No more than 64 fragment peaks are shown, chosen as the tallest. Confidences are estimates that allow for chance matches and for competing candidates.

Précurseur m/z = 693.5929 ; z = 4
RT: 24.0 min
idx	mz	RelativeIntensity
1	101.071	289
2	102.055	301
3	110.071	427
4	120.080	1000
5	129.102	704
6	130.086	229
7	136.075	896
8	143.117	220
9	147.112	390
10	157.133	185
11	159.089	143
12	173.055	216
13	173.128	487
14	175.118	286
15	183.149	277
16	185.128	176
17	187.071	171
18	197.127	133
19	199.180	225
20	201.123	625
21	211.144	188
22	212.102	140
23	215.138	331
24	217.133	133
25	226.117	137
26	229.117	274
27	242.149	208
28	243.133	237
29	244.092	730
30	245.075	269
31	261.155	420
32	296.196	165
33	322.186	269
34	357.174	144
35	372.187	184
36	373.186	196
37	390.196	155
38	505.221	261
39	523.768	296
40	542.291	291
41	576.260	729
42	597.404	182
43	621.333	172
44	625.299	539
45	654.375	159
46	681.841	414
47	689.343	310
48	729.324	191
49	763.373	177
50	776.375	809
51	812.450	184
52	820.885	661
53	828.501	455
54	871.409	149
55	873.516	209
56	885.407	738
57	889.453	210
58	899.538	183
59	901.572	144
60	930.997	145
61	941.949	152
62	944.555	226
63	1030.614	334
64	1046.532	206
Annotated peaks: 101.071 = Q immonium, 102.055 = E immonium, 110.071 = H immonium, 120.080 = F immonium, 129.102 = y(1)-H2O, 130.086 = y(1)-NH3, 136.075 = Y immonium, 147.112 = y(1), 157.133 = a(2), 173.128 = int(LS-CO), 185.128 = b(2), 187.071 = int(EG), 201.123 = int(LS), 215.138 = int(EL-CO), 226.117 = b(4)++, 243.133 = int(EL), 244.092 = int(EN), 245.075 = int(DE), 261.155 = y(2), 322.186 = b(3), 372.187 = y(3)-H2O, 390.196 = y(3), 505.221 = y(4), 576.260 = y(5), 621.333 = b(6), 625.299 = b(11)++, 681.841 = b(12)++, 689.343 = y(6), 763.373 = b(13)++, 776.375 = y(7), 820.885 = b(14)++, 885.407 = b(15)++, 889.453 = y(8), 941.949 = b(16)++
Putative peptide: LAHEGIFSHQELYDELLSLADENK
ID confidence: 99%
Other possibilities: none
Formula: C123H187N31O42 | Calculated mass: 2770.3450 Da | Precursor mass error: -0.9 ppm | Share of listed intensity explained: 69% | Measured neutral mass: 2770.342 Da | Residues the ladder does not order: L1-A2, G5-I6, F7-E11

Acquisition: The sample was digested using trypsin. Peptides were fragmented with HCD and the spectra were recorded on Q Exactive HF.